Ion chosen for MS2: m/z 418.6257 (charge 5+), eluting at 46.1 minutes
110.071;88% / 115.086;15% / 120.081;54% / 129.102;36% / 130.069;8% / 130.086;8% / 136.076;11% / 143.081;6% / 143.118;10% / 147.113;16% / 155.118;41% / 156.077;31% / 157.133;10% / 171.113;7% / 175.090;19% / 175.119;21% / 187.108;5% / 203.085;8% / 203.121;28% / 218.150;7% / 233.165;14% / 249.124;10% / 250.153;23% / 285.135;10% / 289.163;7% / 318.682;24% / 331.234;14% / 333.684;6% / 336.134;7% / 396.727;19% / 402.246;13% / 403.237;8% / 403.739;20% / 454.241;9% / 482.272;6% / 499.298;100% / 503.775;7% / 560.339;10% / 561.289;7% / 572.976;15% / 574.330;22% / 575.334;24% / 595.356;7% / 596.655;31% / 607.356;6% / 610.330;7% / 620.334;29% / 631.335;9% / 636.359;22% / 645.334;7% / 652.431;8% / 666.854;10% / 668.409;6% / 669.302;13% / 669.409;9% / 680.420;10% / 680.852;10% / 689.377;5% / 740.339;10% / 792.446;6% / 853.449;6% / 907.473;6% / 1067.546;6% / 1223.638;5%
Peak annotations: 499.30 y4+, 110.07 immonium H, 596.66 y16+++, 620.33 y17+++, 203.12 a2+, 318.68 y5++, 250.15 y4++, 636.36 y5+, 175.12 y1+, 396.73 y7++, 175.09 internal-MA-CO, 572.98 y15+++, 115.09 internal-AA-CO, 402.25 y3+, 143.12 internal-AV-CO, 454.24 y8++, 203.09 internal-MA, 561.29 y10++, 503.78 y9++, 171.11 internal-AV, 289.16 y2+, 792.45 y7+, 143.08 internal-AA, 907.47 y8+, 482.27 y4-NH3+
Putative peptide: VMAAVRPDKDVDGVHPINR, confident
Precursor error: +1.1 ppm
Share of listed intensity explained: 51%
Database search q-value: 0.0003
Measured neutral mass: 2088.092 Da

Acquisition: Proteolysis: trypsin. Precursors were fragmented using HCD; instrument: Orbitrap Exploris 480.